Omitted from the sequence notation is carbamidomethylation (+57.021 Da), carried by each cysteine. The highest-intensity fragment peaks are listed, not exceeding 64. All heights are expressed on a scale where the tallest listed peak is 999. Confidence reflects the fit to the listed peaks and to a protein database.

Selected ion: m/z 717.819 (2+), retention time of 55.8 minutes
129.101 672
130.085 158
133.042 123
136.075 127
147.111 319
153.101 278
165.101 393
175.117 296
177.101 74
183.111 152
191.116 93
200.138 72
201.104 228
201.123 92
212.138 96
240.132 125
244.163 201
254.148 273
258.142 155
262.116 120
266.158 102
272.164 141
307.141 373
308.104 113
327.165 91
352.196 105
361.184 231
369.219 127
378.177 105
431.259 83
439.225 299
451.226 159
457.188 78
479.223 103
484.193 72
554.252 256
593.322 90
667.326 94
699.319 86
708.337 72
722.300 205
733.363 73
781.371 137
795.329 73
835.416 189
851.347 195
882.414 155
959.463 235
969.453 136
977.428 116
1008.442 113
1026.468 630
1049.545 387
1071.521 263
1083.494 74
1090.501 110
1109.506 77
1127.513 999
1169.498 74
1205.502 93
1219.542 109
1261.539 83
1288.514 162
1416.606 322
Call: FCTGSTNIDTYR, 0.99
Mods: only the fixed ones
Chemical formula: C60H91N17O22S
Monoisotopic mass: 1433.6245 Da
Matched intensity: 29%
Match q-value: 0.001
From protein: Cytosolic endo-beta-N-acetylglucosaminidase TIM barrel domain-containing protein (g.10890, A0A1B6G9L6)
Order taken from the database: F1-C2, T10-Y11
Annotation: 175.117: y1, 439.225: y3, 554.252: y4, 667.326: y5, 781.371: y6, 882.414: y7, 969.453: y8, 1026.468: y9, 1127.513: y10, 308.104: b2, 1109.506: y10-H2O, 133.042: imm C(cam), 136.075: imm Y

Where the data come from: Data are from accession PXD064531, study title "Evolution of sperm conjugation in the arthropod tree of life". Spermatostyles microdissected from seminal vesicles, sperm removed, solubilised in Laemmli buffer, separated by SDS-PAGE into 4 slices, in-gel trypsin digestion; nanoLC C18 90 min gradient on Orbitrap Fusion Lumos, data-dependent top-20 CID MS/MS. Conditions of this sample: organism: Cuerna striata; material: spermatostyles (pooled from several males); extract: SDS-PAGE gel slice, in-gel tryptic digest; fraction: gel slice 3. The digesting enzyme was trypsin. Acquisition was done on Orbitrap Fusion Lumos.